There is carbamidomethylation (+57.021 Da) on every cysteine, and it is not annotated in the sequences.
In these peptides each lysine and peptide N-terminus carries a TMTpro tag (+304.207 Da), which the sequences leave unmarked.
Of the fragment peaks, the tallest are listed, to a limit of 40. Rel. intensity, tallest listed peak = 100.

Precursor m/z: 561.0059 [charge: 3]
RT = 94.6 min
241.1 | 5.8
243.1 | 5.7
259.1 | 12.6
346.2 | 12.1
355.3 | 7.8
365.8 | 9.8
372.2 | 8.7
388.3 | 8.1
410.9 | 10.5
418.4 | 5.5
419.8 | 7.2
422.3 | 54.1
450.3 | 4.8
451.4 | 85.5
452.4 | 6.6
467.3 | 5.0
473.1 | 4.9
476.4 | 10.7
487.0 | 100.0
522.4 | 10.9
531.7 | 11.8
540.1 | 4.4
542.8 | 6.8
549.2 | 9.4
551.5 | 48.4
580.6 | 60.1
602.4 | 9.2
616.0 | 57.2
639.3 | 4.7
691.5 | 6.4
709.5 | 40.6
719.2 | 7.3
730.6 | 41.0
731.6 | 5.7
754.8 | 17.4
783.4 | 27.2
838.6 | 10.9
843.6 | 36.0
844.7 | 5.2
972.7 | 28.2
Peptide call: LIAQLEEEK (0.99)
Mods: only the fixed ones | Formula: C63[13C]14H131N13[15N]4O23 | Theoretical neutral mass: 1679.9955 Da | Error: +0.2 ppm | Matched intensity: 80% | Backbone bonds with an ion: 7 of 8 | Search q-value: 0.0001 | Protein: Rootletin (Crocc, Q8CJ40) | Protein's organism: Mus musculus | Stretches of unproven order: I2-A3
Annotated peaks:
* 355.3 = y3(2+)
* 365.8 = b4(2+)
* 410.9 = y4-18(2+)
* 418.4 = b1
* 419.8 = y4(2+)
* 422.3 = b5(2+)
* 451.4 = y1
* 452.4 = y1 M+1
* 467.3 = y5-18(2+)
* 476.4 = y5(2+)
* 487.0 = b6(2+)
* 551.5 = b7(2+)
* 580.6 = y2
* 602.4 = b3
* 616.0 = b8(2+)
* 691.5 = y3-18
* 709.5 = y3
* 730.6 = b4
* 731.6 = b4 M+1
* 838.6 = y4
* 843.6 = b5
* 844.7 = b5 M+1
* 972.7 = b6

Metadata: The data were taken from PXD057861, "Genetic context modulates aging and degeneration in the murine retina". Origin (species): Mus musculus. The protein sample was treated with trypsin for digestion. MS/MS on Orbitrap Eclipse, fragmentation by CID. Expect fragment mass errors of up to 0.5 m/z.